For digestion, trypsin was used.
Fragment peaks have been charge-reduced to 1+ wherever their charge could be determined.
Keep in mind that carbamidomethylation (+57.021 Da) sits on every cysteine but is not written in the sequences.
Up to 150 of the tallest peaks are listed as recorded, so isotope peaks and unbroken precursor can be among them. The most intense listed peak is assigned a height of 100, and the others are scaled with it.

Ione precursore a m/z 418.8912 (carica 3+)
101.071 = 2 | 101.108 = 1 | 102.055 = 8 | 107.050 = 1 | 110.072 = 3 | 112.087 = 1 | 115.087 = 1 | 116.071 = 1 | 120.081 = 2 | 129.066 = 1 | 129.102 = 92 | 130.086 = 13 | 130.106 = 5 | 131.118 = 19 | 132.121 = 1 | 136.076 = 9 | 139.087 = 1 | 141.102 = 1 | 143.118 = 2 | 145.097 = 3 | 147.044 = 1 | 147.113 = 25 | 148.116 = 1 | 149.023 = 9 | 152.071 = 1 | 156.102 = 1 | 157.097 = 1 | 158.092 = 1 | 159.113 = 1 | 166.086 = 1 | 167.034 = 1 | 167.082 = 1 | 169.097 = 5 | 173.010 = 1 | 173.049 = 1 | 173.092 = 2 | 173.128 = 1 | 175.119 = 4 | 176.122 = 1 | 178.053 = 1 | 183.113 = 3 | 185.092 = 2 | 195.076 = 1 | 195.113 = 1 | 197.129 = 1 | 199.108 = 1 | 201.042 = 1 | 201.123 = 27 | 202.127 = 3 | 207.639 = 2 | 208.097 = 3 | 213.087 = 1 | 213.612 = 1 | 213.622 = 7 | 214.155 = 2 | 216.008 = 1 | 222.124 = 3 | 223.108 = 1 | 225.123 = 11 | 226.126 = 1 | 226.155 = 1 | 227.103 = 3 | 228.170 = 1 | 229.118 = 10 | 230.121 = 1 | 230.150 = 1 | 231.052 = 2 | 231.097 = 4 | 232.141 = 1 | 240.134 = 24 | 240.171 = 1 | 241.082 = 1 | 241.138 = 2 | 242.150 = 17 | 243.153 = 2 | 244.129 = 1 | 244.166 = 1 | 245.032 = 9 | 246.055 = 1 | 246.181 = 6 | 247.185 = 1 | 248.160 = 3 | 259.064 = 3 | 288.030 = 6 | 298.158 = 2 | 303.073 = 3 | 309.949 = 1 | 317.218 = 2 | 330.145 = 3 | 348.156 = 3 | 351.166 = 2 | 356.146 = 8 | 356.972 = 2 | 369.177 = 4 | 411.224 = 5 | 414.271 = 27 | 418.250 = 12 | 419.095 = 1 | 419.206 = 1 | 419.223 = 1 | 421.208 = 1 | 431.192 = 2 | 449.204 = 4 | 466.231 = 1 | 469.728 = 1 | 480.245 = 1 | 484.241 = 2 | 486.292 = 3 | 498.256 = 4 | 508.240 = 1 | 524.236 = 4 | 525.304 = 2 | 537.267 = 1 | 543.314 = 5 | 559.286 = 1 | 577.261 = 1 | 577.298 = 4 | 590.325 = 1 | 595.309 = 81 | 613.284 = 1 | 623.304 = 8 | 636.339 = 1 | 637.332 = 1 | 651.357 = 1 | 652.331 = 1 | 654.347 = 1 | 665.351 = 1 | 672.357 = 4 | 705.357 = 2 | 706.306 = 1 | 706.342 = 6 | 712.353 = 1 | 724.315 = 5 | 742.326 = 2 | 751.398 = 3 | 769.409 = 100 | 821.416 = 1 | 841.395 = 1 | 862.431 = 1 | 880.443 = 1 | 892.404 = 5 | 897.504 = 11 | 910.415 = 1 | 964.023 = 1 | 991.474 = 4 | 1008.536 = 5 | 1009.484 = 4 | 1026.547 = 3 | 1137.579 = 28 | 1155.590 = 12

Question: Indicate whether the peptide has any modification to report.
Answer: Nope.

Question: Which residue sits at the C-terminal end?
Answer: The residue is lysine (K).

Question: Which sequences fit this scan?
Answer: VEEKPEEPAVK (confidence 99%)

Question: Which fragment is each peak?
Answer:
m/z 101.11: Imm-K
m/z 102.06: Imm-E
m/z 129.10: y1-H2O
m/z 130.09: y1-NH3
m/z 130.11: y1-H2O isotope
m/z 147.11: y1
m/z 148.12: y1 isotope
m/z 159.11: y3++
m/z 201.12: a2
m/z 202.13: a2 isotope
m/z 207.64: y4++
m/z 228.17: y2-H2O
m/z 229.12: b2
m/z 230.12: b2 isotope
m/z 246.18: y2
m/z 247.19: y2 isotope
m/z 317.22: y3
m/z 356.15: int(PEE)
m/z 414.27: y4
m/z 469.73: b8++
m/z 484.24: int(EEKP)
m/z 524.24: int(PEEPA)
m/z 525.30: y5-H2O
m/z 543.31: y5
m/z 623.30: int(PEEPAV)
m/z 654.35: y6-H2O
m/z 672.36: y6
m/z 712.35: b6
m/z 751.40: y7-H2O
m/z 769.41: y7
m/z 841.40: b7
m/z 897.50: y8
m/z 991.47: b9-H2O
m/z 1008.54: y9-H2O
m/z 1009.48: b9
m/z 1026.55: y9
m/z 1137.58: y10-H2O
m/z 1155.59: y10

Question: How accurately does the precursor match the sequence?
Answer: The computed m/z is 418.8907; the error is therefore +1.1 ppm.

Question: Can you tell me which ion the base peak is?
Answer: m/z 769.409 = y7; the last 7 residues (PEEPAVK), charge 1+.